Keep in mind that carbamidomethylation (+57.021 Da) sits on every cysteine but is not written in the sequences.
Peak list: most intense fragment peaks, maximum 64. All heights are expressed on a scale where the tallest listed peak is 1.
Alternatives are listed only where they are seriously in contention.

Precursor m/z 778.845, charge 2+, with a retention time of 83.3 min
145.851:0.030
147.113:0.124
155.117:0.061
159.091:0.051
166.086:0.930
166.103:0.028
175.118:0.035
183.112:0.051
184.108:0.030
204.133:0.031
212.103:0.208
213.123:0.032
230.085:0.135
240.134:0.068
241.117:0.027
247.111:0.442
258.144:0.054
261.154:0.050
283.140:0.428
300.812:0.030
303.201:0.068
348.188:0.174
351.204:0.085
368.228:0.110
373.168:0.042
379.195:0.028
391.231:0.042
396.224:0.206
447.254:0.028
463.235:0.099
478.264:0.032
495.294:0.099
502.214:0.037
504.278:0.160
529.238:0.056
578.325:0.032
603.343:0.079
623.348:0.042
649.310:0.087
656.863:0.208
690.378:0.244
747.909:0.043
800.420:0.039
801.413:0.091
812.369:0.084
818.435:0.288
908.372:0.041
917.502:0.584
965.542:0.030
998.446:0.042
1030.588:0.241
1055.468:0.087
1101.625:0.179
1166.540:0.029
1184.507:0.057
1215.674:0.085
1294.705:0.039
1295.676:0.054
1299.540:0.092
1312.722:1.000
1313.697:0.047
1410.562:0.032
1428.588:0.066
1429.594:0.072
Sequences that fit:
1. KEDEGWYWCGVK [90%]
Formula: C71H97N17O21S
Explained intensity: 15%
Bonds covered: 10 of 11
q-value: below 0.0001
Source protein: Polymeric immunoglobulin receptor (Pigr, P15083)
Protein positions: 538-549
Organism: Rattus norvegicus
What each peak is: 147.113 (y1), 159.091 (immonium W), 240.134 (b2-H2O), 241.117 (b2-NH3), 258.144 (b2), 303.201 (y3), 373.168 (b3), 463.235 (y4), 502.214 (b4), 649.310 (y5), 812.369 (y6), 908.372 (b7), 998.446 (y7), 1055.468 (y8), 1184.507 (y9), 1299.540 (y10), 1410.562 (b11), 1428.588 (y11), 1429.594 (y11 isotope)

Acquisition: Biological source: Rattus norvegicus. Conditions of this sample: strain: Sprague-Dawley; material: liver; treatment: none (standard diet alone); dose: 0 mg/kg body weight; medium: standard diet; time: 12 weeks. The proteins had been digested by trypsin. The instrument in this experiment was Q Exactive; ions were fragmented by HCD.